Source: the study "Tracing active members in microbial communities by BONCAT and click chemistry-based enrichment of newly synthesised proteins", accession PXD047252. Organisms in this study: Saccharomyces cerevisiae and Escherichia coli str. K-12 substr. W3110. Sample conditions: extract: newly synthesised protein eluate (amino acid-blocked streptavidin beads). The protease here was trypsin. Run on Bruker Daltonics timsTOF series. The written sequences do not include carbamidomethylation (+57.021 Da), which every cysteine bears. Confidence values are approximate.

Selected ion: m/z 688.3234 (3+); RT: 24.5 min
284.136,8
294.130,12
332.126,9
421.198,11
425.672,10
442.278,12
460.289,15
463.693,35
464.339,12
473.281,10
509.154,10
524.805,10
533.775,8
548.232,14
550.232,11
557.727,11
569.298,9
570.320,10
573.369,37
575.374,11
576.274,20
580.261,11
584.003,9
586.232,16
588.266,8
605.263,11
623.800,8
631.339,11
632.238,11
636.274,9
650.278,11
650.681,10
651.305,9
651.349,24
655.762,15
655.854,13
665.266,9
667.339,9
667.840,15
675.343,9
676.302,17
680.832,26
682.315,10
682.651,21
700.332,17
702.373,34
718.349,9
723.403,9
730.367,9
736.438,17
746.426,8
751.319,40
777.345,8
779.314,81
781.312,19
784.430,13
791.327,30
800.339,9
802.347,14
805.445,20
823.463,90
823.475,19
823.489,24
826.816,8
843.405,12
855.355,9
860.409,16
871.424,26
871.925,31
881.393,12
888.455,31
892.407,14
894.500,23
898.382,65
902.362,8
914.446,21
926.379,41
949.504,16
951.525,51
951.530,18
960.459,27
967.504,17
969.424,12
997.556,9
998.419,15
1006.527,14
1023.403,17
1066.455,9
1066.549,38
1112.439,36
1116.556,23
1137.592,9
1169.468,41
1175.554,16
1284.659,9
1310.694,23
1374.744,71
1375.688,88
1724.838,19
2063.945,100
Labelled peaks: 823.463: y7; 779.314: b6; 898.382: a7; 951.525: y9; 926.379: b7; 1169.468: b10; 751.319: a6; 1066.549: y10; 573.369: y5; 1112.439: b9; 463.693: b7^2; 871.925: y16^2 iso1; 871.424: y16^2; 894.500: y8; 682.651: precursor-17^3; 805.445: y7-18; 1724.838: y16-17; 736.438: y6; 655.762: b12-17^2; 460.289: y4; 802.347: b14^2; 442.278: y4-18; 294.130: a2; 650.278: b5; 682.315: precursor-18^3; 569.298: y11^2; 1284.659: y12; 1137.592: y11; 533.775: y10^2
ID: [+43.0058]-FMGRDEFADGASYLQGKK
Est. probability: 80%
Measured neutral mass: 2061.948 Da